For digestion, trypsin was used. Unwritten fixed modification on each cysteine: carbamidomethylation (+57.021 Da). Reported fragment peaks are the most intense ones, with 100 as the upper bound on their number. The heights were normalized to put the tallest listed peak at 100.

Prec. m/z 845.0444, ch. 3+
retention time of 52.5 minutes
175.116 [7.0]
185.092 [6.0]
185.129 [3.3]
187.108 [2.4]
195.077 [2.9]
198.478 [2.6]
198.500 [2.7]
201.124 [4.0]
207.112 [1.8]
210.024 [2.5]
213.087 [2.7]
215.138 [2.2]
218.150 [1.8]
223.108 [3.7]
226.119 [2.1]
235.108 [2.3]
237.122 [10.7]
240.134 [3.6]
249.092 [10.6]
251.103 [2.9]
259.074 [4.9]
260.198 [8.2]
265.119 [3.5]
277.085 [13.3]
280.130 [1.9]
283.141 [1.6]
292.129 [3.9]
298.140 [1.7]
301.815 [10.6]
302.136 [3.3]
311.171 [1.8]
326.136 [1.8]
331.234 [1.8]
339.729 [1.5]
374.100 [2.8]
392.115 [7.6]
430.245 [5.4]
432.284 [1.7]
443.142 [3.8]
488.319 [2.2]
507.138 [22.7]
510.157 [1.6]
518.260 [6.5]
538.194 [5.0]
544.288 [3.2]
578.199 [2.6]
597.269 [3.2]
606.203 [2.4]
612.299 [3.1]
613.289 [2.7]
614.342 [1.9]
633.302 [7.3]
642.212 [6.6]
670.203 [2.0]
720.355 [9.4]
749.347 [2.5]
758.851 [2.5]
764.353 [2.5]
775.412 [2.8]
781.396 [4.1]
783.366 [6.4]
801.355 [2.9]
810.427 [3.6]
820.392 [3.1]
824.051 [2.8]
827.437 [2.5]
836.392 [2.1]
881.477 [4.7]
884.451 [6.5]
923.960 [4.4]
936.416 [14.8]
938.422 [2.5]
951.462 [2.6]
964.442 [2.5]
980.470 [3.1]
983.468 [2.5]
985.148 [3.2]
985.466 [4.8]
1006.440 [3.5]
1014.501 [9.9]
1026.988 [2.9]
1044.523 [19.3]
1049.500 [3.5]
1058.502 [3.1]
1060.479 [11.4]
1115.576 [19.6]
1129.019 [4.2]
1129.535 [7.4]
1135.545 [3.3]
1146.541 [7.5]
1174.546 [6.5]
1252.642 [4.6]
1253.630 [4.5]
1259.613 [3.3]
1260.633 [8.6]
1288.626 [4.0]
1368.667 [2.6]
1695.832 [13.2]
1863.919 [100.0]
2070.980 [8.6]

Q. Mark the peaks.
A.
260.20  y2 +LK
331.23  y3 +A
432.28  y4 +T
810.43  y7 +SYQ
881.48  y8 +A
1044.52  y9 +Y
1115.58  y10 +A
1252.64  y11 +H
1695.83  y16
1863.92  y18 +PA
1129.02  y21 2+ +DDY
277.09  b2 +M[Oxidation]E
392.12  b3 +D
507.14  b4 +D
670.20  b5 +Y
923.96  y18-NH3 2+
213.09  b2-CH4SO
259.07  b2-H2O
374.10  b3-H2O
443.14  b4-CH4SO
606.20  b5-CH4SO
249.09  a2
642.21  a5
185.13  AL internal
207.11  AY-CO internal
215.14  TL internal
223.11  SY-CO internal
226.12  PAG internal
235.11  AY internal
251.10  SY internal
283.14  PAGG internal
292.13  YQ internal

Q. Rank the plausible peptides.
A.
1. M[Oxidation]EDDYPAGGTLDHAYASYQTALK (prob. 0.99)

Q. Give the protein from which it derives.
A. Uncharacterized protein (SMACR_02673, A0A8S8ZZZ1), residues 216 to 238.